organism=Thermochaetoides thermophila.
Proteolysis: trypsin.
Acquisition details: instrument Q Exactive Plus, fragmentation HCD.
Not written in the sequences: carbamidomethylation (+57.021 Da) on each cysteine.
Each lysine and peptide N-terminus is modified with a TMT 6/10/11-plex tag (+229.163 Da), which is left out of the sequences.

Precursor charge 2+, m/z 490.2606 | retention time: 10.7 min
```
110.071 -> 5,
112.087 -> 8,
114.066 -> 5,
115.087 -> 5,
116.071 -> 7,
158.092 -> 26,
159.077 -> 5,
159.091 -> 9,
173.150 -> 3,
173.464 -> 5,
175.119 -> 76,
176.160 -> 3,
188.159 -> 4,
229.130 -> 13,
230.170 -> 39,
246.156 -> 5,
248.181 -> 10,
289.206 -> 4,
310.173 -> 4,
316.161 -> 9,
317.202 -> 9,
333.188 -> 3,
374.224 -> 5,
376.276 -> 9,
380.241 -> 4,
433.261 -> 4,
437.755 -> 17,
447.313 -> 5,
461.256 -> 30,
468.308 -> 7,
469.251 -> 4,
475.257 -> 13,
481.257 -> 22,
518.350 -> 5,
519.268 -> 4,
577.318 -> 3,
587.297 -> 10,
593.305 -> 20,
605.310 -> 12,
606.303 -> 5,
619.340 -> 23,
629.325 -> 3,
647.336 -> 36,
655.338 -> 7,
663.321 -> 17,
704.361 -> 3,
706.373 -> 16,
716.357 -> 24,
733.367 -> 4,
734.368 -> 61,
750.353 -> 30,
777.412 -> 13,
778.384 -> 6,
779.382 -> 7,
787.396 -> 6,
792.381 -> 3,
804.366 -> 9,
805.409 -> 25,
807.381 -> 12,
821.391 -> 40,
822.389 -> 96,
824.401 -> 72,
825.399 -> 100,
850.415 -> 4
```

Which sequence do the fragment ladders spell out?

Precursor record: m/z 490.2606 | charge 2+ | neutral mass 978.507 Da.

y series read C-terminus first; origin at water plus a proton (19.018):
y1 175.119: +156.101 = R
y2 246.156: +71.037 = A
y3 333.188: +87.032 = S
y4 519.268: +186.080 = W
y5 606.303: +87.035 = S
y6 663.321: +57.018 = G
From the last y ion up to MH+: 316.19 = S with the terminal +229.16

b series read N-terminus first; origin at a proton (1.007):
b1 317.202: +316.195 = S with the terminal +229.16
b2 374.224: +57.022 = G
b3 461.256: +87.032 = S
b4 647.336: +186.080 = W
b5 734.368: +87.032 = S
b6 805.409: +71.041 = A
Mass difference, last b ion to MH+ minus H2O: 156.09 = R

So the match is SGSWSAR, and its mass works out to 978.509 Da.

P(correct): 99%
Peaks accounted for: 175.12 -> y_1, 246.16 -> y_2, 333.19 -> y_3, 519.27 -> y_4, 606.30 -> y_5, 663.32 -> y_6, 317.20 -> b_1, 374.22 -> b_2, 461.26 -> b_3, 647.34 -> b_4, 734.37 -> b_5, 805.41 -> b_6, 158.09 -> y_1-NH3, 229.13 -> y_2-NH3, 316.16 -> y_3-NH3, 629.33 -> b_4-H2O, 716.36 -> b_5-H2O, 787.40 -> b_6-H2O, 289.21 -> a_1, 433.26 -> a_3, 619.34 -> a_4, 706.37 -> a_5, 777.41 -> a_6, 481.26 -> precursor-H2O^2, 112.09 -> imm(R-NH3), 159.09 -> imm(W), 230.17 -> tag ion